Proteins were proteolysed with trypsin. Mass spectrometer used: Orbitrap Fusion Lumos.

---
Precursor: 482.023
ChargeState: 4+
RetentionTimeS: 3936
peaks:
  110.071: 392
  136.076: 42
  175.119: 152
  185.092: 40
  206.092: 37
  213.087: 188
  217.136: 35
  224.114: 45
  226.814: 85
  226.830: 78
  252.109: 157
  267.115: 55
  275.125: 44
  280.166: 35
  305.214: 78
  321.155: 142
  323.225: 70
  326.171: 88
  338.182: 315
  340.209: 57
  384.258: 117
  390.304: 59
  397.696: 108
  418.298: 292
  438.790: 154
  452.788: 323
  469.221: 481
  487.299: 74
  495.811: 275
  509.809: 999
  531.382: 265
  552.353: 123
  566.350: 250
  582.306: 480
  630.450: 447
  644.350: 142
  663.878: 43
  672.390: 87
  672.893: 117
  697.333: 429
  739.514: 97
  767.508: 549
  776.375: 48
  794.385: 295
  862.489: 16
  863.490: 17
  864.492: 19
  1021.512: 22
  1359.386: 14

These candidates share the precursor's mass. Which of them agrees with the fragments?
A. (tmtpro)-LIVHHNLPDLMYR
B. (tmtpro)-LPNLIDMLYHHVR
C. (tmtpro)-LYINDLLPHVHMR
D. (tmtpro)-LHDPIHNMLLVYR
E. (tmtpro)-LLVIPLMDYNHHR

A

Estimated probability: 99%
Matched peaks: imm(H) 110.071 | imm(Y) 136.076 | y1 175.119 | PD-CO internal 185.092 | PD internal 213.087 | HN-CO internal 224.114 | HN internal 252.109 | HH internal 275.125 | tag ion 305.214 | y2-NH3 321.155 | LPD internal 326.171 | y2 338.182 | b6³⁺ 340.209 | b4²⁺ 384.258 | a1 390.304 | y6²⁺ 397.696 | b1 418.298 | b5²⁺ 452.788 | y3 469.221 | b6²⁺ 509.809 | b2 531.382 | b7²⁺ 566.350 | y4 582.306 | b3 630.450 | b9-NH3²⁺ 663.878 | b9²⁺ 672.390 | b9²⁺ isotope 672.893 | y5 697.333 | a4 739.514 | b4 767.508 | y6-H2O 776.375 | y6 794.385 | y8 1021.512